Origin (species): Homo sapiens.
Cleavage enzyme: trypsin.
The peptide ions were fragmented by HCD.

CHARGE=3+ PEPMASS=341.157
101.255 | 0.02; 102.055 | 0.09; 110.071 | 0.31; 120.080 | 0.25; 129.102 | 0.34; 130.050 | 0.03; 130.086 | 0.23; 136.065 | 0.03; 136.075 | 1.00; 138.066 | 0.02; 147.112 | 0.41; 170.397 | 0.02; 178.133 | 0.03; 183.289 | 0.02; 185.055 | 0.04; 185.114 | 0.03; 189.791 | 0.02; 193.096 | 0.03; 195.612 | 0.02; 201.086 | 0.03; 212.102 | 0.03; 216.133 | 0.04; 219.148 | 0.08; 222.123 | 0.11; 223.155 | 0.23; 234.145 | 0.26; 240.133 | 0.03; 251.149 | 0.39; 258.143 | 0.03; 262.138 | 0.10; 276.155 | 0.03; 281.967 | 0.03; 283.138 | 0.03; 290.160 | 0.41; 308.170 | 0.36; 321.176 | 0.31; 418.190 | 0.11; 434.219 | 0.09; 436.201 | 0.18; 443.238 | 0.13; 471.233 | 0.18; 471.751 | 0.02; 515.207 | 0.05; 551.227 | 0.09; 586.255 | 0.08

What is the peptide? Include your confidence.
HIGYDDSSK [very high, 99%]

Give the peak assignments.
| m/z | ion |
|---|---|
| 110.071 | imm. H |
| 129.102 | y1-H2O |
| 130.086 | y1-NH3 |
| 136.075 | imm. Y |
| 147.112 | y1 |
| 216.133 | y2-H2O |
| 223.155 | a2 |
| 234.145 | y2 |
| 251.149 | b2 |
| 290.160 | b3-H2O |
| 308.170 | b3 |
| 321.176 | y3 |
| 418.190 | y4-H2O |
| 436.201 | y4 |
| 443.238 | a4 |
| 471.233 | b4 |
| 551.227 | y5 |
| 586.255 | b5 |

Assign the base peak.
m/z 136.075 is identified as imm. Y, representing the immonium ion of tyrosine.